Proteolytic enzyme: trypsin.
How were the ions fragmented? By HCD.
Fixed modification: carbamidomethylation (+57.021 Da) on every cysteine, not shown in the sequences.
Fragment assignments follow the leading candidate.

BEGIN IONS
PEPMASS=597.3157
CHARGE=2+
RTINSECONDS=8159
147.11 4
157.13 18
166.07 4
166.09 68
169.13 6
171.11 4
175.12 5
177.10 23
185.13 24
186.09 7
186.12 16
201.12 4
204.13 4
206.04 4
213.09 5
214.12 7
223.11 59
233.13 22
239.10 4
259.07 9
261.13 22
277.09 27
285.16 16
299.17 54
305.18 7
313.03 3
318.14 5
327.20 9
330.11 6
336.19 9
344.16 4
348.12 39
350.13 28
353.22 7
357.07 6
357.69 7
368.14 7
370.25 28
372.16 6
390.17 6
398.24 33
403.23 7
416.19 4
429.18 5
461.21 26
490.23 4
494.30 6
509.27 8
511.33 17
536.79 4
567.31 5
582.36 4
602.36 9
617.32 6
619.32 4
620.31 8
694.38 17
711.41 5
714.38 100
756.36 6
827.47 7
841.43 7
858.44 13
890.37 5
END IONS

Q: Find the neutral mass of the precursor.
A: 1192.617 Da, i.e. (m/z − 1.00728) × 2.

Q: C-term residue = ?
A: Phenylalanine (F).

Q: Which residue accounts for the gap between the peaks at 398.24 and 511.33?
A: Taking the difference yields 113.09, in agreement with leucine or isoleucine (L/I), residue mass 113.08.

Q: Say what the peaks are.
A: 166.09 y1, 223.11 y2, 336.19 y3, 185.13 b2, 299.17 b3, 398.24 b4, 511.33 b5, 582.36 b6, 711.41 b7, 858.44 b8, 494.30 b5-NH3, 694.38 b7-NH3, 157.13 a2, 370.25 a4, 285.16 int(ANV), 327.20 int(NVL), 330.11 int(AEM[Oxidation]-H2O), 348.12 int(AEM[Oxidation]), 372.16 int(EM[Oxidation]I-H2O), 390.17 int(EM[Oxidation]I), 461.21 int(LAEM[Oxidation])

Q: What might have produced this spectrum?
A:
  LANVLAEM[Oxidation]IGF [99%]